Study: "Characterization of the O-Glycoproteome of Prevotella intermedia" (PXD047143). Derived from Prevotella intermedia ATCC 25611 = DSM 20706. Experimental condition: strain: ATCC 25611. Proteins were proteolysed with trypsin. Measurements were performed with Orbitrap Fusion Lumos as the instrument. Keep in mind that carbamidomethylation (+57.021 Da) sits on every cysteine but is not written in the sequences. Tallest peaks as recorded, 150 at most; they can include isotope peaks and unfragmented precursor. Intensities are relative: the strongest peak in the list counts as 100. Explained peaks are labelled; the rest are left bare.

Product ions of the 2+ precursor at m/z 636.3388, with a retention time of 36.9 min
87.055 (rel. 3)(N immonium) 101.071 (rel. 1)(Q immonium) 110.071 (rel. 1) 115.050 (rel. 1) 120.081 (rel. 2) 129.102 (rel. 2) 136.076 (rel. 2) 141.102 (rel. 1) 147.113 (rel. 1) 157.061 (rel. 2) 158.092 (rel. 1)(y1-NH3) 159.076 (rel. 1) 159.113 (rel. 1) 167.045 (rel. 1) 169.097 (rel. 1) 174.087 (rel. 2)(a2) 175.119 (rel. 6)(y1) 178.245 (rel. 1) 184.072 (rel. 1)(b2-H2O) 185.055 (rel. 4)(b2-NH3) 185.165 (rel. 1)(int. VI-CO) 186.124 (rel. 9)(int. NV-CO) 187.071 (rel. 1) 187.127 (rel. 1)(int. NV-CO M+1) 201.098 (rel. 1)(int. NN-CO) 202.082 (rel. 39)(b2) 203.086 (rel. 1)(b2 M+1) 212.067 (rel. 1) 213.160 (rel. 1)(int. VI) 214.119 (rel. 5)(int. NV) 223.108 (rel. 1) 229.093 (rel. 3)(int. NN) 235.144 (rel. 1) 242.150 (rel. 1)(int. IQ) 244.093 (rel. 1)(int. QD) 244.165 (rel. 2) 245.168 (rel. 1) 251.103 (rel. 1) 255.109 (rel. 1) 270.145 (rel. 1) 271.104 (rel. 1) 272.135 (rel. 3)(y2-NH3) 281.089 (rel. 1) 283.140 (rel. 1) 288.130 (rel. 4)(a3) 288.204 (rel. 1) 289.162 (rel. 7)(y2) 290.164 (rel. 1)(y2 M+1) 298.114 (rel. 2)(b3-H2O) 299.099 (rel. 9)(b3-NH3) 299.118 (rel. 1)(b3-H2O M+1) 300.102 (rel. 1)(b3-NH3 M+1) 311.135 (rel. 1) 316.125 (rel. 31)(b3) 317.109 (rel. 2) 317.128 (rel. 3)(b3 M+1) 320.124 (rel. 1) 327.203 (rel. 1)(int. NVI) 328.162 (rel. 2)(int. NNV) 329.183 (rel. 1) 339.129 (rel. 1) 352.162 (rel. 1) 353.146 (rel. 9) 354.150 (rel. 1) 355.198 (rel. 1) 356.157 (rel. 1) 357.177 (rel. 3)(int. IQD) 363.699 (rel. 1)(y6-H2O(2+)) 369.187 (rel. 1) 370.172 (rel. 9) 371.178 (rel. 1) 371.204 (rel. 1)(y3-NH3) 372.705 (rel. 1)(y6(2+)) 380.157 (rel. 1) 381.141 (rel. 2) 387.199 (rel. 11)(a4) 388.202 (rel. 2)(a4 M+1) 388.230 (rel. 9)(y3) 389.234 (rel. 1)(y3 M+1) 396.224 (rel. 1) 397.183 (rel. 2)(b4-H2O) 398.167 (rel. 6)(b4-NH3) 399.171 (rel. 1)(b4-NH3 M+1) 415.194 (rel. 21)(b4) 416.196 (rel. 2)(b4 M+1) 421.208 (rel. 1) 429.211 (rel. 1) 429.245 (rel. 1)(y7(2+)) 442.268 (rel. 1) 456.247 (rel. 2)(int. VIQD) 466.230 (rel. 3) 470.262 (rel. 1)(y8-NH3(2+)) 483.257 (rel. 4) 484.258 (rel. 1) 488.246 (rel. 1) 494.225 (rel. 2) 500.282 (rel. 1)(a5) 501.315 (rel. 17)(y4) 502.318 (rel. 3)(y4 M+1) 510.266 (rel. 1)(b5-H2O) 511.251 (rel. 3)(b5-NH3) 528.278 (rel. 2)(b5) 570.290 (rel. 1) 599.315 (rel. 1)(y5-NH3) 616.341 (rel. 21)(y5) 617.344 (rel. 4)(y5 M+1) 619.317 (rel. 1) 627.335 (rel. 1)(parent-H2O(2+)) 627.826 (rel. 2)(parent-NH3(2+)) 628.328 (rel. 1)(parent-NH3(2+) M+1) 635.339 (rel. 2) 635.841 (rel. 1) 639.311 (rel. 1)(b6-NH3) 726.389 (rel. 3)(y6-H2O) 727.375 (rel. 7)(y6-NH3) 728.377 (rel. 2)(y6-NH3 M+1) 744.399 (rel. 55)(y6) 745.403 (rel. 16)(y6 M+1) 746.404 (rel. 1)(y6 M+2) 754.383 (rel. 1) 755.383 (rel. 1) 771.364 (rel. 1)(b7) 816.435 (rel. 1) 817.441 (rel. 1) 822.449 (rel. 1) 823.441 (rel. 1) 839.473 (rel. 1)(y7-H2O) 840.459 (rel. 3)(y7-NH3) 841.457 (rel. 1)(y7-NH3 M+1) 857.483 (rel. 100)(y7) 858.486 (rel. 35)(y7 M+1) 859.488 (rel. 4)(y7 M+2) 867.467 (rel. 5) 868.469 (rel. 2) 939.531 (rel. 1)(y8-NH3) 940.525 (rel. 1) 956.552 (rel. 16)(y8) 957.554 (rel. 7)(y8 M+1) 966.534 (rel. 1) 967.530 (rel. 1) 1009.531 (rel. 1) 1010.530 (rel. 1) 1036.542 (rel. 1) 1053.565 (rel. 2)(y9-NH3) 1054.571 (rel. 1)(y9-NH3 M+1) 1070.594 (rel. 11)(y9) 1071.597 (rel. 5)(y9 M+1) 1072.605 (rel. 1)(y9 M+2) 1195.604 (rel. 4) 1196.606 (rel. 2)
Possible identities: {"SNNVIQDIVNR": "firm, 99%"}
Modifications: none; Formula: C52H90N18O19; Calculated monoisotopic mass: 1270.6630 Da; Precursor error: +0.1 ppm; Explained intensity: 85%; Bonds covered: 9 of 10; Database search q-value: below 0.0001; Order taken from the database: S1-N2